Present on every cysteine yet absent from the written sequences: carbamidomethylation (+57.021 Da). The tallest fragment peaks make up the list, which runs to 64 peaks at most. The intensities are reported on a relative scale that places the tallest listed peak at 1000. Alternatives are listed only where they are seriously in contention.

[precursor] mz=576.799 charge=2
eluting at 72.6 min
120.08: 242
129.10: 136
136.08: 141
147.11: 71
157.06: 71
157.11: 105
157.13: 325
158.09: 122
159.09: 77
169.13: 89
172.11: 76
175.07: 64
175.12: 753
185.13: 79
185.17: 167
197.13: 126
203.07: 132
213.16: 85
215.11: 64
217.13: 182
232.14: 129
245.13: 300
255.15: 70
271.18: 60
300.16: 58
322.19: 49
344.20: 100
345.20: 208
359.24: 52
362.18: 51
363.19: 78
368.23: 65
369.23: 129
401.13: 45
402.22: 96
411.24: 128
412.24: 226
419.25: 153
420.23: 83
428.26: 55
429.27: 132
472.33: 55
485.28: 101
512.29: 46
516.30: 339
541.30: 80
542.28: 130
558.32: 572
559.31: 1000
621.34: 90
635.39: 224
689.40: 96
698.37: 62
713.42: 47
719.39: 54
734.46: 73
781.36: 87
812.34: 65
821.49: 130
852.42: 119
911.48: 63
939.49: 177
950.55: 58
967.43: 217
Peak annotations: 175.12 y1 +R, 359.24 y3 +AL, 472.33 y4 +I, 635.39 y5 +Y, 734.46 y6 +V, 821.49 y7 +S, 950.55 y8 +E, 203.07 b2 +SD, 157.11 y1-H2O, 158.09 y1-NH3, 271.18 y2-NH3, 401.13 b4-H2O, 175.07 a2, 136.08 imm Y
ID: SDESVYIALR [99%]
Elemental formula: C50H81N13O18; Calculated mass: 1151.5823 Da; Explained intensity: 22%; Backbone bonds with an ion: 7 of 9; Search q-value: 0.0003; Source protein: PPM-type phosphatase domain-containing protein (A0A8R2LXC6); Residues: 90-99; Precursor neutral mass: 1151.583 Da; Order not shown by the fragments: S1-D2, A8-L9
Likely co-fragmented peptide: AIDACGLEFR/2 at m/z 576.28, with 185.13 b2, 300.16 b3, 322.19 y2, 621.34 y5, 781.36 y6, 967.43 y8

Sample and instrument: The specimen is from Bombyx mori. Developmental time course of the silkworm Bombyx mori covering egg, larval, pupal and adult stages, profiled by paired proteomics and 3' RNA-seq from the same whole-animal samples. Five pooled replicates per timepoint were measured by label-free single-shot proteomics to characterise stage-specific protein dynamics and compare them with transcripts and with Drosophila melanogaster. Sample conditions: material: whole animal; time: pupa, day 3 post-pupation; stage: pupa. Protease used: trypsin. Fragmentation: HCD; instrument: Orbitrap Exploris 480.